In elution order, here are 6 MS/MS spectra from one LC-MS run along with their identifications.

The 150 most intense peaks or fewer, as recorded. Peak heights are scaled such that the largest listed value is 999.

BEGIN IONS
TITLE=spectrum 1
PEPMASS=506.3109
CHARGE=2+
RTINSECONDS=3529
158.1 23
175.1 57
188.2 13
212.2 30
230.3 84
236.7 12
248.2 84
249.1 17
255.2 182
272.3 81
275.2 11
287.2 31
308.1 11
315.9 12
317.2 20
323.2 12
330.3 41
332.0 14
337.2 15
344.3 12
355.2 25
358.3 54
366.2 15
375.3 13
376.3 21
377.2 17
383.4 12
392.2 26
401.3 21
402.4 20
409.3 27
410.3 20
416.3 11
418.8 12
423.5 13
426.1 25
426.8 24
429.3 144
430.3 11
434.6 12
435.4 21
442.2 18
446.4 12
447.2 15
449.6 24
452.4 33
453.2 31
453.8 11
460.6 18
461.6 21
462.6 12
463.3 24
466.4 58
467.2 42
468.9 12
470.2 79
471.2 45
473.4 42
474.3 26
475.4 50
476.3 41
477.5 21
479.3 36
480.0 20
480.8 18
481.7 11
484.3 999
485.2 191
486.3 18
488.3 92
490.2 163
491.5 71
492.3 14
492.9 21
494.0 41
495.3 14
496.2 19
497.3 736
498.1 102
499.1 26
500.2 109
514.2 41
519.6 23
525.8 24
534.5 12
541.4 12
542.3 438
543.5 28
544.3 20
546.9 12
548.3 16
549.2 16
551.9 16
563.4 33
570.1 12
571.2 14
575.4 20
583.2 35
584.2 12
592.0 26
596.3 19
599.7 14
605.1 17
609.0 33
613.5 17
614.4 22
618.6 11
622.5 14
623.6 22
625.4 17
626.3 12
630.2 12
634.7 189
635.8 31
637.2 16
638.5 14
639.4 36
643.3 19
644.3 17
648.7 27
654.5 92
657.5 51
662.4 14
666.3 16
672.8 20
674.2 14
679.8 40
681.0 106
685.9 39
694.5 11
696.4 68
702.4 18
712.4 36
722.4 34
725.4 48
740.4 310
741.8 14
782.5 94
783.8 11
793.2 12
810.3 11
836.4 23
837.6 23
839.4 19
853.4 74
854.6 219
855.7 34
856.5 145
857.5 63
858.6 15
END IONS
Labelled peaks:
ion	m/z
y1	175.1
y2-NH3	255.2
y2	272.3
b1	287.2
a2	330.3
y3-H2O	355.2
b2	358.3
a3	401.3
b3	429.3
b3 13C	430.3
y4	470.2
precursor-H2O(2+)	497.3
b4	542.3
b5	639.4
y6	654.5
b6-H2O	722.4
y7	725.4
b6	740.4
b7	837.6
ID: [TMT6plex]-GAALPTPR
ID confidence: high
Could also be: none found
Error: -0.3 ppm
Bond coverage: 7 of 7
Protein's organism: Paratrimastix pyriformis

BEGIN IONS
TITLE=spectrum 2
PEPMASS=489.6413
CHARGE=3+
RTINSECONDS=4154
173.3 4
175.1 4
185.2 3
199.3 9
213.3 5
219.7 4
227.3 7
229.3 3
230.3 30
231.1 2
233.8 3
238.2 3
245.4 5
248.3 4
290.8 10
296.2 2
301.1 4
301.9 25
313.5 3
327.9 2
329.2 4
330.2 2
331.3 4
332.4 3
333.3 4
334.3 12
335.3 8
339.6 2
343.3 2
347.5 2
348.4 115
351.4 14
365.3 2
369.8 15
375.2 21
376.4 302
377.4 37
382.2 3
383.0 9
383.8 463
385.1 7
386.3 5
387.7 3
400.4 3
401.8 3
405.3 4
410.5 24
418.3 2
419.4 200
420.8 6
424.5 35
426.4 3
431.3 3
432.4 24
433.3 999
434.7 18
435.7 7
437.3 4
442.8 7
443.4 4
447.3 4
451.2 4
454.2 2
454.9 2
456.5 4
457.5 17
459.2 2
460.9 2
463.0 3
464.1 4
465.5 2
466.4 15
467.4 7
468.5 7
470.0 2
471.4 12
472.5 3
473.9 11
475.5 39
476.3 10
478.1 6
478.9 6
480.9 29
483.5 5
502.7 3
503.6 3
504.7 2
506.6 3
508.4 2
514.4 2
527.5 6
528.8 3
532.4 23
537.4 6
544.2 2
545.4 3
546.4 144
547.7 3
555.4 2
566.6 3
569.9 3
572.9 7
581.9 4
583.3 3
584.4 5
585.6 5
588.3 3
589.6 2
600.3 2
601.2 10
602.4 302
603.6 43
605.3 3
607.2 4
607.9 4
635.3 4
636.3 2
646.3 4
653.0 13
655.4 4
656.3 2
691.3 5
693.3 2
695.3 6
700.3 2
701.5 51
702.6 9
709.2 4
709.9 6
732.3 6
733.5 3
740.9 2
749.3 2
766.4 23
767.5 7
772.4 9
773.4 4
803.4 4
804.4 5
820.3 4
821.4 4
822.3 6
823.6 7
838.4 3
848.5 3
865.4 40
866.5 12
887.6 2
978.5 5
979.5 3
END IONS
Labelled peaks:
ion	m/z
y3(2+)	301.9
b4(2+)	348.4
y1	376.4
y1 13C	377.4
b5(2+)	383.8
b6(2+)	433.3
b7-H2O(2+)	480.9
b8(2+)	546.4
y3	602.4
y3 13C	603.6
y4	701.5
y4 13C	702.6
b5	766.4
b5 13C	767.5
b6	865.4
b6 13C	866.5
ID: [TMT6plex]-VHNDAVLIK[TMT6plex]
ID confidence: high
Could also be: none found
Error: -0.1 ppm
Bond coverage: 4 of 8
Protein's organism: Paratrimastix pyriformis

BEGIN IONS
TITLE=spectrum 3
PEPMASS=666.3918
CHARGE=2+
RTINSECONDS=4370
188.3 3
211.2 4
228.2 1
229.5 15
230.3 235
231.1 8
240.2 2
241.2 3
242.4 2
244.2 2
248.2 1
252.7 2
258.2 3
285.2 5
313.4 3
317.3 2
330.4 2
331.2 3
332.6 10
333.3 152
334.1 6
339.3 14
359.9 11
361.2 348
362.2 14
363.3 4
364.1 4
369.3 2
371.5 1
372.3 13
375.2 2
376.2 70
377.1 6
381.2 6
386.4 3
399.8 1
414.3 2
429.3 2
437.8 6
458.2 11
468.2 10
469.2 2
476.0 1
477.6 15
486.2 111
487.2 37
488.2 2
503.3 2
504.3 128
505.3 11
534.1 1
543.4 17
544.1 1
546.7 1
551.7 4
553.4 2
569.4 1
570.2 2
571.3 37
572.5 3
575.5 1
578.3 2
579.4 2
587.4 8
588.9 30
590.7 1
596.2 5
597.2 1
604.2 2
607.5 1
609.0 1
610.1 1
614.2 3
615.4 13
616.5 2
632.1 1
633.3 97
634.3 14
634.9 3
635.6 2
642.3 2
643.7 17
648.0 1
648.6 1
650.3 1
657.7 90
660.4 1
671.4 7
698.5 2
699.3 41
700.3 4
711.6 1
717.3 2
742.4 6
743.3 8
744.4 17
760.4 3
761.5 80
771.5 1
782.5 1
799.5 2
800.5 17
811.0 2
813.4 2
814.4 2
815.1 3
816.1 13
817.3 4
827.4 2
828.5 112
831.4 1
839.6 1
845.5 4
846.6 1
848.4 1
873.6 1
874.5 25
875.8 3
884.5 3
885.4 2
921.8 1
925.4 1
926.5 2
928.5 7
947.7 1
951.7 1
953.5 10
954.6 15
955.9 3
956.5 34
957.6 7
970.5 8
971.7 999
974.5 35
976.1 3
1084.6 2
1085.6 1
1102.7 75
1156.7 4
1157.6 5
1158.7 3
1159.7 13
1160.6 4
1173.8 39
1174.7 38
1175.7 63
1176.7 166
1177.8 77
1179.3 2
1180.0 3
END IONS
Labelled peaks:
ion	m/z
a1	333.3
b1	361.2
b1 13C	362.2
y1	376.2
y1 13C	377.1
y6(2+) or y2-H2O	486.2
y2	504.3
y2 13C	505.3
b3	571.3
b3 13C	572.5
y3	633.3
y3 13C	634.3
b4	699.3
b4 13C	700.3
y4	761.5
b5	828.5
y5	874.5
b6	956.5
b6 13C	957.6
y6	971.7
ID: [TMT6plex]-MPLQEQK[TMT6plex]
ID confidence: high
Could also be: none found
Error: +0.4 ppm
Bond coverage: 6 of 6
Protein's organism: Paratrimastix pyriformis

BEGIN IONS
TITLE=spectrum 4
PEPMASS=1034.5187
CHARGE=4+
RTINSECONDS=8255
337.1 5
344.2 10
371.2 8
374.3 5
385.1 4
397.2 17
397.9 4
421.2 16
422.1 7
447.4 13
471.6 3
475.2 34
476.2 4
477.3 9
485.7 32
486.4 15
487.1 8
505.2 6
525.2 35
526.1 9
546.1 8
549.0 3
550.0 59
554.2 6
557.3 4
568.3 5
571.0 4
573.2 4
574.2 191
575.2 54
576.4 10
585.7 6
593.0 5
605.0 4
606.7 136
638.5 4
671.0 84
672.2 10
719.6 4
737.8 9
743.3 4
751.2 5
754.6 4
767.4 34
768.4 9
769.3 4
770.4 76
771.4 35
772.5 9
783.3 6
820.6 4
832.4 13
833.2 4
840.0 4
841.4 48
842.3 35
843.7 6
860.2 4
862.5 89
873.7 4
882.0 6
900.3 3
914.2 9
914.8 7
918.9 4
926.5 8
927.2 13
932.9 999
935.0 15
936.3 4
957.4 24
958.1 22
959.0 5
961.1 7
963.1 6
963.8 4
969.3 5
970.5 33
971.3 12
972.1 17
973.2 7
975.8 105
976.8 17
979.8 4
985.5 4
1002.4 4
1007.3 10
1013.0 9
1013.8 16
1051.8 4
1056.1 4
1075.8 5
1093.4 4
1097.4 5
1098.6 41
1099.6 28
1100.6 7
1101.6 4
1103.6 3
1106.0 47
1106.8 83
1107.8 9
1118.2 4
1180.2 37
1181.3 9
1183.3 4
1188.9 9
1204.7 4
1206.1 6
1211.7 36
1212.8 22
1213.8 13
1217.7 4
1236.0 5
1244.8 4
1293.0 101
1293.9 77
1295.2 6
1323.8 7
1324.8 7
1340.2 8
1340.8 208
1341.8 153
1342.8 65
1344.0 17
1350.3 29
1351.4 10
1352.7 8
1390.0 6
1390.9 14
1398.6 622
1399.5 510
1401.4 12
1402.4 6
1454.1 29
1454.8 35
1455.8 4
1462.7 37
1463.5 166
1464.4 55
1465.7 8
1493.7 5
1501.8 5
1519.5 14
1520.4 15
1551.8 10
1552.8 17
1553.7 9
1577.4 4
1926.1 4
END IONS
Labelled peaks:
ion	m/z
b2	475.2
b2 13C	476.2
b7(2+)	485.7
b3	574.2
b3 13C	575.2
b9(2+)	606.7
b10(2+)	671.0
b5	770.4
b5 13C	771.4
b6	841.4
y23(3+)	862.5
y25(3+)	932.9
y17(2+)	957.4
b7	970.5
b7 13C	971.3
y26(3+)	975.8
b8	1098.6
b8 13C	1099.6
y20(2+)	1106.0
b9	1211.7
b9 13C	1212.8
y23(2+)	1293.0
b10 or y24-H2O(2+)	1340.8
y25(2+)	1398.6
y26(2+)	1462.7
ID: [TMT6plex]-NMVPVAEQIEPNPEFPTVSYPNPEEHGALTLAMQR
ID confidence: fairly high
Could also be: none found
Error: +1.5 ppm
Bond coverage: 11 of 34
Protein's organism: Paratrimastix pyriformis

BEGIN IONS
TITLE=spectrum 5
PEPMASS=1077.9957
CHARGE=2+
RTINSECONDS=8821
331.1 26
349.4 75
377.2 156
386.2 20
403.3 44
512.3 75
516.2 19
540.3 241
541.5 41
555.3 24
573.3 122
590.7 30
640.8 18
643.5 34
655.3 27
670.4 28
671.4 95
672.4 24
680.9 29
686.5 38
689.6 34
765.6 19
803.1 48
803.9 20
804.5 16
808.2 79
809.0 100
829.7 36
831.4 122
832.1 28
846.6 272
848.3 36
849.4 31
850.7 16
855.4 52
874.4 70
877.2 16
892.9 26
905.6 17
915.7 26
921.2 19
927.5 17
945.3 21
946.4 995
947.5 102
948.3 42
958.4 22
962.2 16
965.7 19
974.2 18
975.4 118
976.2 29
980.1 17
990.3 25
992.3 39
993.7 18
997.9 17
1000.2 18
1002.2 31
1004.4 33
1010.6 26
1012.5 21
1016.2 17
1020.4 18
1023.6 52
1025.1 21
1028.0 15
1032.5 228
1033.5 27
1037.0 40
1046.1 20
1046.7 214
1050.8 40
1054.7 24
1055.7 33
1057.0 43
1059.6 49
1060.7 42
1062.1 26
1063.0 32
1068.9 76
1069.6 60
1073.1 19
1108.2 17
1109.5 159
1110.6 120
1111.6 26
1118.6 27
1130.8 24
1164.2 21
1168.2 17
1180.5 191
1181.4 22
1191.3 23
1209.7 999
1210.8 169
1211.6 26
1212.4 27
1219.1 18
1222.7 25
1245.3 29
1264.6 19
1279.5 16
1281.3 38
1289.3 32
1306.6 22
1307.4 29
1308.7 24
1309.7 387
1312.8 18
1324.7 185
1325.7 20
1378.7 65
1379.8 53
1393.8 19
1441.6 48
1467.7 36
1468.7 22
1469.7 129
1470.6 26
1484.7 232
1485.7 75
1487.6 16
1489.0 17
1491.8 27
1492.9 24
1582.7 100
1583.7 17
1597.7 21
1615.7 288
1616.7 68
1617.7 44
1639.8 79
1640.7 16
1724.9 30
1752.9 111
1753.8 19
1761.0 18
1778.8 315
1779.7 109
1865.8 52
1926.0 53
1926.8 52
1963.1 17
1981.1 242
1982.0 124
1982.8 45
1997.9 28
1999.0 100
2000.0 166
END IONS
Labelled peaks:
ion	m/z
a1	349.4
b1	377.2
y3	403.3
a2	512.3
b2	540.3
y5	573.3
a3	643.5
b3	671.4
b3 13C	672.4
y6	686.5
b4	831.4
y7	846.6
b5	946.4
b5 13C	947.5
y8	975.4
y9	1046.7
b6	1109.5
b6 13C	1110.6
b7	1180.5
b7 13C	1181.4
y10	1209.7
y10 13C	1210.8
y11-H2O	1306.6
b8	1309.7
y11	1324.7
y11 13C	1325.7
y12-NH3	1467.7
y12-NH3 13C	1468.7
b9	1469.7
b9 13C	1470.6
y12	1484.7
y12 13C	1485.7
b10	1582.7
b10 13C	1583.7
y13-H2O	1597.7
y13	1615.7
y13 13C	1616.7
b11	1639.8
b11 13C	1640.7
b12	1752.9
b12 13C	1753.8
y14	1778.8
y14 13C	1779.7
b13	1865.8
b14	1981.1
b14 13C	1982.0
ID: [TMT6plex]-FYMC[Carbamidomethyl]DYAEC[Carbamidomethyl]LGILDR
ID confidence: high
Could also be: none found
Error: -0.9 ppm
Bond coverage: 14 of 14
Protein's organism: Paratrimastix pyriformis

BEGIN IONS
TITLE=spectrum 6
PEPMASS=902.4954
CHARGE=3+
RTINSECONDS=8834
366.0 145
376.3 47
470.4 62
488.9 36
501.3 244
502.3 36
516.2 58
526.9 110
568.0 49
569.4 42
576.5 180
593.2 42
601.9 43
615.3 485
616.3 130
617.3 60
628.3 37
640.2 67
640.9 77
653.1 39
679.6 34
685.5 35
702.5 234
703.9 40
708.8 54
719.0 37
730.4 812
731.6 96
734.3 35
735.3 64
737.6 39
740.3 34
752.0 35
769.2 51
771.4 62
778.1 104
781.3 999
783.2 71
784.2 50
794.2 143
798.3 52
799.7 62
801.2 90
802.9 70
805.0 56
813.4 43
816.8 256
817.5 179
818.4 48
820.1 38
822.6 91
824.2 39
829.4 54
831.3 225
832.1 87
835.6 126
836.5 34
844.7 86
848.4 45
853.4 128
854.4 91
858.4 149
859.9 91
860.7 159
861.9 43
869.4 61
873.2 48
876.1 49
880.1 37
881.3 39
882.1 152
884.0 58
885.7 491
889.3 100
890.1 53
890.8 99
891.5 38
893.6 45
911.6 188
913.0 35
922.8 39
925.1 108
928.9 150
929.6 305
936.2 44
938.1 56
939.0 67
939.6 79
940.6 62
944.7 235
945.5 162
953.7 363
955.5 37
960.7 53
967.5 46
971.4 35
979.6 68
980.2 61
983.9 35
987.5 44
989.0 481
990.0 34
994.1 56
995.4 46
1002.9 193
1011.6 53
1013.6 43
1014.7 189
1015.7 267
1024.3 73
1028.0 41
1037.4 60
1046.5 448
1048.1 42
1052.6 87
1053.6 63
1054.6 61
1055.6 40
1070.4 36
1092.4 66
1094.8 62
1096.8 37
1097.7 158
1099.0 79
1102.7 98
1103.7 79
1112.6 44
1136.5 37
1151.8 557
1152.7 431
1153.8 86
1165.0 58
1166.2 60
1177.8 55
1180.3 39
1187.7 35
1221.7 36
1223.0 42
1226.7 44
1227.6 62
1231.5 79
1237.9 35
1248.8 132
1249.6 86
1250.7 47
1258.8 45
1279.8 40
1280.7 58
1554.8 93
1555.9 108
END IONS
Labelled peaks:
ion	m/z
y5	501.3
y5 13C	502.3
y6	615.3
y6 13C	616.3
y7	702.5
b7	771.4
y15(2+)	778.1
y8	831.3
b9	939.6
y9	944.7
y9 13C	945.5
b19(2+)	1002.9
b20(2+)	1046.5
b10	1052.6
b10 13C	1053.6
y11	1102.7
y11 13C	1103.7
b11 or b22(2+)	1151.8
y12	1231.5
b12	1248.8
y15	1554.8
y15 13C	1555.9
ID: [TMT6plex]-TGAGPTGPALVPLLEGTLESNPATGR
ID confidence: high
Could also be: none found
Error: +1.7 ppm
Bond coverage: 12 of 25
Protein's organism: Paratrimastix pyriformis

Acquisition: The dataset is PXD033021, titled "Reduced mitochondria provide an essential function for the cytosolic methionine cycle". The sample was sourced from Paratrimastix pyriformis. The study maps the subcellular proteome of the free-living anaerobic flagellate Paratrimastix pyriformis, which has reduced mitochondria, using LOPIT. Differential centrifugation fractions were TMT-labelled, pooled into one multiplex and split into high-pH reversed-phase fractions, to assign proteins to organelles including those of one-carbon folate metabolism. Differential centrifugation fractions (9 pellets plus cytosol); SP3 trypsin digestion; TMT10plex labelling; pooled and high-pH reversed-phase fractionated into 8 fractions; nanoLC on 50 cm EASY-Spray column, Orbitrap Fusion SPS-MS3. Sample details: material: cells; tmt channels: differential centrifugation subcellular fractions (LOPIT). Digestion: trypsin. Note that the data were acquired on Orbitrap Fusion with CID fragmentation. Fragment m/z values are accurate only to about 0.5.